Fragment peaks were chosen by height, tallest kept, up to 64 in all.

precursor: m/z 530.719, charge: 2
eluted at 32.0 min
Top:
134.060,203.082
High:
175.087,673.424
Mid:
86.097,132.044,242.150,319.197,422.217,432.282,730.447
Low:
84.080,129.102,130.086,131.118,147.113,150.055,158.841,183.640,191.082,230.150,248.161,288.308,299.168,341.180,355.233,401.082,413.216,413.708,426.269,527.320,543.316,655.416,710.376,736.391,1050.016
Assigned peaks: Imm-K-NH3 84.080; y1-H2O 129.102; y1-NH3 130.086; y1 147.113; a2 175.087; b2 203.082; y2-CH4SO 230.150
Candidates, best first: {"AMDSSSSTM(ox)K": "weak"}
Observed mass: 1059.423 Da

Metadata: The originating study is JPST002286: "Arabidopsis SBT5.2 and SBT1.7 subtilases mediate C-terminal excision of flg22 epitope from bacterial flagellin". The sample: organism: Arabidopsis thaliana; strain: Columbia; material: native 2D gel piece of submerged culture medium; genotype: wild type; medium: B5 liquid medium with 1% sucrose; extract: in-gel Lys-C/trypsin digest. The peptides result from digestion with trypsin. Instrument: Q Exactive; fragmentation: HCD.